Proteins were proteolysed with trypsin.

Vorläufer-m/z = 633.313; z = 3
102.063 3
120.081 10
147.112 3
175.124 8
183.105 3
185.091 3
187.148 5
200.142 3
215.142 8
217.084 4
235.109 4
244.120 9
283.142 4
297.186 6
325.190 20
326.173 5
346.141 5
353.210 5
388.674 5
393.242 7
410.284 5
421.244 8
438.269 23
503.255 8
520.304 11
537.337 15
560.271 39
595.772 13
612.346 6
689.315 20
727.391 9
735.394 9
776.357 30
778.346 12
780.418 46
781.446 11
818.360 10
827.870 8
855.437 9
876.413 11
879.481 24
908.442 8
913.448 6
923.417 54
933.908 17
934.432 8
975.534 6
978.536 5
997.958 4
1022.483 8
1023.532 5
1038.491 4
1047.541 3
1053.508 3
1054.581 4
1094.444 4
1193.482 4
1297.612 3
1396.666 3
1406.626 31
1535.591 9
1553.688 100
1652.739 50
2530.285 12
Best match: TLVSTVGSMVFSEGEAQR (confidence 0.99)
Chemical formula: C80H132N22O29S
Monoisotopic mass: 1896.9251 Da
Share of listed intensity explained: 27%
Cleavages seen: 10 of 17
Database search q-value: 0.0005
Order taken from the database: T1-L2, V3-T5, G7-M9, E15-Q17
Annotated peaks: 175.124 (y1), 503.255 (y4), 560.271 (y5), 689.315 (y6), 776.357 (y7), 388.674 (y7^2), 923.417 (y8), 1022.483 (y9), 1297.612 (y12), 1396.666 (y13), 215.142 (b2), 975.534 (b10), 727.391 (b8-H2O), 187.148 (a2), 120.081 (Imm-F)